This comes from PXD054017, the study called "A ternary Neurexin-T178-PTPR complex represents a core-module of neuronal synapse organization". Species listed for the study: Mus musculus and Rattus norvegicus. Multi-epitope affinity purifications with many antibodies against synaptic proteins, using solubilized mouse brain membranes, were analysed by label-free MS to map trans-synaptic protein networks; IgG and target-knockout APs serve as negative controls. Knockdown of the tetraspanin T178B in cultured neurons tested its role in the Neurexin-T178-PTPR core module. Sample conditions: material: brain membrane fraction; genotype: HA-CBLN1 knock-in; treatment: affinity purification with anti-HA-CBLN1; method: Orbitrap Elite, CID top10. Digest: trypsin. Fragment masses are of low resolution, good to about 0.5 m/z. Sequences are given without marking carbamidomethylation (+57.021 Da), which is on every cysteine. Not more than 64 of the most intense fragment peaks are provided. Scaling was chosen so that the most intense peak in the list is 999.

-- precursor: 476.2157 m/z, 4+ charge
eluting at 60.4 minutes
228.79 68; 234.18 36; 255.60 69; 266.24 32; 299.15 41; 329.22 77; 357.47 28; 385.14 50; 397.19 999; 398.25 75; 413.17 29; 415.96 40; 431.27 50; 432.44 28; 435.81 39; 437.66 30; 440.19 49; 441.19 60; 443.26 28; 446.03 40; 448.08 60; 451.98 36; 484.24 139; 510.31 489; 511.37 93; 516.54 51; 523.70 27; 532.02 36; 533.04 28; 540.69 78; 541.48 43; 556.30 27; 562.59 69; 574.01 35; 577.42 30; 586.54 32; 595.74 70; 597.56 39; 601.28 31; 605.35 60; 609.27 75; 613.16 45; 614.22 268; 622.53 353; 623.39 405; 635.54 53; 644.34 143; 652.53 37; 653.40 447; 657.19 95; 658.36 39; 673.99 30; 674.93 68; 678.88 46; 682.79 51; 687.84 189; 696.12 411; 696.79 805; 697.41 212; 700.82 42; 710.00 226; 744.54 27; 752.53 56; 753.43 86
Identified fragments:
234.18 y2+ +SK
397.19 y3+ +Y
510.31 y4+ +I
657.19 y5+ +F
653.40 y11++
710.00 y12++ +L
385.14 b4+
484.24 b5+ +V
623.39 b12++
696.79 b13++ +F
753.43 b14++ +I
644.34 y11-H2O++
614.22 b12-H2O++
687.84 b13-H2O++
398.25 y3+ isotope
511.37 y4+ isotope
658.36 y5+ isotope
Assignment: DTAPVLDSDGSYFIYSK and an aluminium ion in place of three protons (+23.958 Da), position not fixed by the fragments (probable, 90%)